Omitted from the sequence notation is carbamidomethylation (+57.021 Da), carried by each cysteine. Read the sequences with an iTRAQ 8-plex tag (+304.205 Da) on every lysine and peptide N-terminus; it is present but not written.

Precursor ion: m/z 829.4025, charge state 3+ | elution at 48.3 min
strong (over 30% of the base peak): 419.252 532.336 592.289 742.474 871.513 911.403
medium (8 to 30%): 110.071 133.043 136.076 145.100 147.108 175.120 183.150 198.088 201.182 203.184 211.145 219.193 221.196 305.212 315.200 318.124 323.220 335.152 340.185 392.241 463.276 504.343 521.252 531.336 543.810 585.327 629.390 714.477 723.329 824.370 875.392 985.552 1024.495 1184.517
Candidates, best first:
* NLPIENTTDCLSTMASVCR	confident, 99%
Molecular formula: C94[13C]7H172N29[15N]O36S3 | Calculated monoisotopic mass: 2485.1918 Da | Cleavages seen: 15 of 18 | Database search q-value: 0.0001 | Neutral mass: 2485.186 Da | Stretches of unproven order: T7-D9, S16-V17
Matched peaks:
175.120: y_1
335.152: y_2
521.252: y_4
592.289: y_5
723.329: y_6
824.370: y_7
911.403: y_8
1024.495: y_9
1184.517: y_10
419.252: b_1
532.336: b_2
629.390: b_3
742.474: b_4
871.513: b_5
985.552: b_6
318.124: y_2-NH3
504.343: a_2
714.477: a_4
183.150: internal LP-CO
211.145: internal LP
340.185: internal PIE
133.043: imm(C(cam))
305.212: whole tag

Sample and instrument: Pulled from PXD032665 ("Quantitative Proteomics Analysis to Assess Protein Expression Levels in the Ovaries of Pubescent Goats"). The sample was taken from Capra hircus. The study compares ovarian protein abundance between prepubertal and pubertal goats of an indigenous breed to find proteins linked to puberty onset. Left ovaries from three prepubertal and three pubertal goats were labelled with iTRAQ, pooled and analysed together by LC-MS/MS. Sample conditions: strain: Anhui white goat; material: ovary; itraq mix: prepubertal and pubertal ovaries. Protease used: trypsin. Instrument | Q Exactive HF.